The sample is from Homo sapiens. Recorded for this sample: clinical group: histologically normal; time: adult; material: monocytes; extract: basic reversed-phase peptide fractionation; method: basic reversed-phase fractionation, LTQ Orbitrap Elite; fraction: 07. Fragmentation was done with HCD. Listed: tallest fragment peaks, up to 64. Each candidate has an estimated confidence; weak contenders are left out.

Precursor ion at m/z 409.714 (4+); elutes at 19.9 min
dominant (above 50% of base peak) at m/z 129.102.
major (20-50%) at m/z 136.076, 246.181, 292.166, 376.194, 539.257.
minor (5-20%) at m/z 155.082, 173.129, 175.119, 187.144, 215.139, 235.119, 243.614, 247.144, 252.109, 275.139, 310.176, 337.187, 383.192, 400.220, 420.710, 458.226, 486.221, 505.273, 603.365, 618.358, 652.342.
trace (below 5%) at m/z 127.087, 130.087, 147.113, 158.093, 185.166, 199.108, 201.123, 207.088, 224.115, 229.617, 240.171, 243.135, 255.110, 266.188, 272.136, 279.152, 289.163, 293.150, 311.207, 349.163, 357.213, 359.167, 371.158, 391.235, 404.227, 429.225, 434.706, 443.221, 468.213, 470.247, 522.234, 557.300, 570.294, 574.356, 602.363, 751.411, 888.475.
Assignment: (+43.01)-KLDPHNHVLYSNR (confidence 0.99)
Molecular formula: C71H110N24O21
Monoisotopic mass: 1634.8277 Da
Bond coverage: 9 of 12
Protein: Stress-induced-phosphoprotein 1 (STIP1, P31948)
Protein positions: 32-44
Organism: Homo sapiens
Neutral mass: 1634.827 Da
Identified fragments: 175.119 [y1]; 289.163 [y2]; 376.194 [y3]; 539.257 [y4]; 652.342 [y5]; 751.411 [y6]; 888.475 [y7]; 570.294 [y9^2]; 400.220 [b3]; 443.221 [b7^2]; 158.093 [y1-NH3]; 272.136 [y2-NH3]; 359.167 [y3-NH3]; 522.234 [y4-NH3]; 383.192 [b3-NH3]; 434.706 [b7-NH3^2]; 349.163 [int. PHN]; 486.221 [int. PHNH]; 136.076 [imm Y]